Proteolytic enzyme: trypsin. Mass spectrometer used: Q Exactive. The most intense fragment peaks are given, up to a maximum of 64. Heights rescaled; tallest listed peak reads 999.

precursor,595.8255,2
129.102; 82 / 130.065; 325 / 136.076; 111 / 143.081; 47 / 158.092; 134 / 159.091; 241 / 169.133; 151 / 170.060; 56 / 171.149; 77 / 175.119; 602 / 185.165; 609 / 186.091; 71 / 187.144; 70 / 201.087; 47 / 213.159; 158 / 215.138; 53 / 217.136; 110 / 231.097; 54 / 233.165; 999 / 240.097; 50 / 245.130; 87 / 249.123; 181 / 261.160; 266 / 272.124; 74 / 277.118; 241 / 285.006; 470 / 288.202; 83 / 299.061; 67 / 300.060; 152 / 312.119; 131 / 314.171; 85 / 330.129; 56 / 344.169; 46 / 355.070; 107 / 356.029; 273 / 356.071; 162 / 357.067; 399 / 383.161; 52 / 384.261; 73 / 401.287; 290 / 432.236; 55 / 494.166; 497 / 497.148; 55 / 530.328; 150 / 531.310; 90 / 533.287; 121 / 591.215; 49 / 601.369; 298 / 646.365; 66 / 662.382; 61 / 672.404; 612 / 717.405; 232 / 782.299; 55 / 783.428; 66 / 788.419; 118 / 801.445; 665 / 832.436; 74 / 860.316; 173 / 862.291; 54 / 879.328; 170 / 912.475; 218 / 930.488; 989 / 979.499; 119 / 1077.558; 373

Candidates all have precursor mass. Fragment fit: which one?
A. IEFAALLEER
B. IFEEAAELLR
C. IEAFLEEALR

B, peptide IFEEAAELLR. Count of matched b and y ions: 3 for A, 10 for B and 4 for C.

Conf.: 99%
Ion assignments:
ion	m/z
internal-AA	143.081
y1-NH3	158.092
y1	175.119
internal-EA	201.087
a2	233.165
internal-FE-CO	249.123
b2	261.160
internal-EAA	272.124
internal-FE	277.118
y2	288.202
internal-EEA-H2O	312.119
internal-AEL	314.171
internal-EEA	330.129
y3-NH3	384.261
y3	401.287
y4	530.328
y5	601.369
y6	672.404
y7-H2O	783.428
y7	801.445
y8-H2O	912.475
y8	930.488
y9	1077.558